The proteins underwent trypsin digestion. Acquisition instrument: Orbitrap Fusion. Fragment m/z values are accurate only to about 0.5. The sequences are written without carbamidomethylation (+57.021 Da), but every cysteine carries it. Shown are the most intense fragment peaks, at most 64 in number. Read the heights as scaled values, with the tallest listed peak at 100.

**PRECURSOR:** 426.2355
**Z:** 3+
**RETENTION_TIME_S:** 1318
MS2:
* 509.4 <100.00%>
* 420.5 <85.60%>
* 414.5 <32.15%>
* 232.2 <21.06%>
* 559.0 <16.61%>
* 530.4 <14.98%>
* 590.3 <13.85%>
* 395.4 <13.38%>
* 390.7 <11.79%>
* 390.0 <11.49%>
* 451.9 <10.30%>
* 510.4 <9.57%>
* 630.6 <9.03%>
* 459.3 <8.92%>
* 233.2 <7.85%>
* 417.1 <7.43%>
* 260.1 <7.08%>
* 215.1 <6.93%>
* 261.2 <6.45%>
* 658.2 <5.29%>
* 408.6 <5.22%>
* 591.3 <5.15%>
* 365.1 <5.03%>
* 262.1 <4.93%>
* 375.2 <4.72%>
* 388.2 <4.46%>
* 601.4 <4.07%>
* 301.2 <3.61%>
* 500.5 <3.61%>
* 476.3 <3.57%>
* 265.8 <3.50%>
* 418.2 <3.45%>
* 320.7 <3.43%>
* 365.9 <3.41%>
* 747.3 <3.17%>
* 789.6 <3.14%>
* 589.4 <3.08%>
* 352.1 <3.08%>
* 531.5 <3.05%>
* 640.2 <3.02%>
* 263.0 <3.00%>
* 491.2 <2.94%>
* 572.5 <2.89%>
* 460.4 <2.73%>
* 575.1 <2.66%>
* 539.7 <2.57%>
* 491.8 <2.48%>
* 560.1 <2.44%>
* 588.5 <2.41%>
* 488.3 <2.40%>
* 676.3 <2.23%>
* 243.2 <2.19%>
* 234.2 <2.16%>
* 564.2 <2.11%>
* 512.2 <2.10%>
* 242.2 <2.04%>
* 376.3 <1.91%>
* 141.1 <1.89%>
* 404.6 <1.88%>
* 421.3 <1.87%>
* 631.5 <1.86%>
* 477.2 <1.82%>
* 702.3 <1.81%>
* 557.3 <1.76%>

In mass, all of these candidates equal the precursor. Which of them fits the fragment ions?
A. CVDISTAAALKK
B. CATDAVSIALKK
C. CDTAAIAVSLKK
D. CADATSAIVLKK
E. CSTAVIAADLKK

Which one? A, CVDISTAAALKK. Series b and y, matched ions: 19 for A, 5 for B, 2 for C, 4 for D and 3 for E.

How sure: almost certain, 99%
Peak labels: 232.2: a2 | 260.1: b2 | 301.2: y6^2 | 375.2: b3 | 388.2: y3 | 395.4: y8^2 | 420.5: parent-18^3 | 451.9: y9^2 | 459.3: y4 | 460.4: y4 13C | 488.3: b4 | 509.4: y10^2 | 530.4: y5 | 531.5: y5 13C | 559.0: y11^2 | 601.4: y6 | 676.3: b6 | 747.3: b7 | 789.6: y8